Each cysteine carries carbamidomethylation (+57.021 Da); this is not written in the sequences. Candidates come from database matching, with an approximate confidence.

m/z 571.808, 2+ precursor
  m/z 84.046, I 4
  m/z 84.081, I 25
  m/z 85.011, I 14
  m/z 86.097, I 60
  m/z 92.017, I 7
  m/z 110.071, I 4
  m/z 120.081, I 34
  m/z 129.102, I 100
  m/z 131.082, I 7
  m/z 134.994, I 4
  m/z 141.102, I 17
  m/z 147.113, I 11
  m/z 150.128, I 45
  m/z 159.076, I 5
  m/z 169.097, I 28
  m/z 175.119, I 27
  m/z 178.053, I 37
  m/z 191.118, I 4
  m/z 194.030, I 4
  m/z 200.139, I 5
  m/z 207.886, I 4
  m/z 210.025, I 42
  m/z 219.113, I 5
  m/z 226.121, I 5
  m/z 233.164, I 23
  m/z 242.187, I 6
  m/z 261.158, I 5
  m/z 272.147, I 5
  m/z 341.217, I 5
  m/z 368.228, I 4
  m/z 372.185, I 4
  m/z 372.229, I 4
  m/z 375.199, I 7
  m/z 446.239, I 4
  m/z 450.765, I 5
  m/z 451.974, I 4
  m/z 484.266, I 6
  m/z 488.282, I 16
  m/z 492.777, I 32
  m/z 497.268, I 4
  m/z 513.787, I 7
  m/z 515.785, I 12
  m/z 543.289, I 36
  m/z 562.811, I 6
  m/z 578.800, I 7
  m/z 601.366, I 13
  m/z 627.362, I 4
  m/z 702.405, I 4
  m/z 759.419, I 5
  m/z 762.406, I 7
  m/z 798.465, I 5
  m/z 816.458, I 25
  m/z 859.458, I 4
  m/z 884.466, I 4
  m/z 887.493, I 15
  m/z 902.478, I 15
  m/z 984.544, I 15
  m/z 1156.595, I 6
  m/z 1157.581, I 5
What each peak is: 86.097 (immonium L/I); 492.777 (y9++); 175.119 (y1+); 816.458 (y7+); 488.282 (y4+); 887.493 (y8+); 984.544 (y9+); 601.366 (y5+); 375.199 (y3+); 131.082 (a2+); 562.811 (precursor-H2O++); 484.266 (y9-NH3++); 159.076 (b2+); 84.046 (immonium E-H2O); 497.268 (internal PANTL)
Suggested sequence: SAPANTLLAER [90%]
PTMs: none
Bonds covered: 7 of 10
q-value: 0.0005
Measured neutral mass: 1141.601 Da
Stretches of unproven order: S1-A2, N5-T6, A9-E10

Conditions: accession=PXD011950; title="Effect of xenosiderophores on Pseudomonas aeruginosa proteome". The sample was sourced from Pseudomonas aeruginosa PAO1. Recorded for this sample: strain: PAO1; material: cell lysate; medium: iron-starvation medium. The peptides result from digestion with trypsin. Acquired on Q Exactive.